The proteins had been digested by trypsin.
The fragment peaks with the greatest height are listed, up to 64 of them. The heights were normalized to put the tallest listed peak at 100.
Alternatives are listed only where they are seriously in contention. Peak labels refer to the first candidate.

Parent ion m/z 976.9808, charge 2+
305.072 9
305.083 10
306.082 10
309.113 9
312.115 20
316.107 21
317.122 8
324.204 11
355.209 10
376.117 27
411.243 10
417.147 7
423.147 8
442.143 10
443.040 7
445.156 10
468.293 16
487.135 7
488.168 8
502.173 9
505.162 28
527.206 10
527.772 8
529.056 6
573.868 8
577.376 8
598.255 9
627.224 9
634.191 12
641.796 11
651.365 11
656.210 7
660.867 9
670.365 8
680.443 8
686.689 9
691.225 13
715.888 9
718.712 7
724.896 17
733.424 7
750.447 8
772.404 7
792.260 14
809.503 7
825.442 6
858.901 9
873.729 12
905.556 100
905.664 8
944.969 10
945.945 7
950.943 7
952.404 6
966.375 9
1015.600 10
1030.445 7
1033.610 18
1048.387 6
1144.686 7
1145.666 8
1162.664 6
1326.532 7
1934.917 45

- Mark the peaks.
  355.209: y3
468.293: y4
680.443: y6
905.556: y8
1033.610: y9
724.896: y13^2
305.083: b2
376.117: b3
505.162: b4
691.225: b6
792.260: b7
1048.387: b9
651.365: y12-H2O^2
715.888: y13-H2O^2
627.224: b6-CH4SO
944.969: parent-CH4SO^2
445.156: internal-DAEE

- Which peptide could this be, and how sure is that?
  (+42.01)-M(+15.99)DAEEGTQQPQLVLAHK - fairly high

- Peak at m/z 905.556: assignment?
  m/z 905.556 is labelled y8, which refers to the last 8 residues (PQLVLAHK), charge 1+.

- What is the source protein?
  26S proteasome regulatory subunit RPN7 (LOC104230588, A0A1U7WT12, Nicotiana sylvestris), residues 1 to 17; the same sequence is also encoded elsewhere (other genes: 2).

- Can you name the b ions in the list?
  b2, b3, b4, b6, b7 and b9.